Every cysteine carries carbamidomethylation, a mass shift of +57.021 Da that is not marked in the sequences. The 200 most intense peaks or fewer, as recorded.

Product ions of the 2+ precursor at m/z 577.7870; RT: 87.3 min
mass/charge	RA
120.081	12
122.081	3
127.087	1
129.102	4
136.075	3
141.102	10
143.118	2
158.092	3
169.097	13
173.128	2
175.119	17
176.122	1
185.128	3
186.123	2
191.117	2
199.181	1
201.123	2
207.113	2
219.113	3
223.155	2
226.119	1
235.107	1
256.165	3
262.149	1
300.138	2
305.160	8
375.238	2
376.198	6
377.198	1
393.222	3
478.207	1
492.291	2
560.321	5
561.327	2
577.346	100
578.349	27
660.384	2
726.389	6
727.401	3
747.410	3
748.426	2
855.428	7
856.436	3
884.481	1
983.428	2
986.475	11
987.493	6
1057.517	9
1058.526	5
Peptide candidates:
1. PAMESFVAFR (99%)
PTMs: none; Monoisotopic mass: 1153.5590 Da; Precursor mass error: +0.4 ppm; Intensity explained: 41%; Protein match: oligopeptidase A (prlC, Q1LP49); Location: 669-678; Species: Cupriavidus metallidurans; Observed mass: 1153.559 Da
Peak identities:
y1: 175.119
y3: 393.222
y4: 492.291
y6: 726.389
y7: 855.428
y8: 986.475
y9: 1057.517
b2: 169.097
b3: 300.138
y1-NH3: 158.092
y2-NH3: 305.160
y3-NH3: 376.198
a2: 141.102
internal-AF-CO: 191.117
internal-SF-CO: 207.113
internal-AF: 219.113
internal-SF: 235.107
Imm-F: 120.081
y1 isotope: 176.122
y3-NH3 isotope: 377.198
y7 isotope: 856.436
y9 isotope: 1058.526

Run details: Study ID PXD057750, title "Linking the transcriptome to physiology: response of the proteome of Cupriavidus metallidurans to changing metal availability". Derived from Cupriavidus metallidurans CH34. Sample details: medium: Tris-buffered mineral salt medium with sodium gluconate. Protease used: trypsin. Which instrument and fragmentation? Orbitrap Exploris 480 and HCD.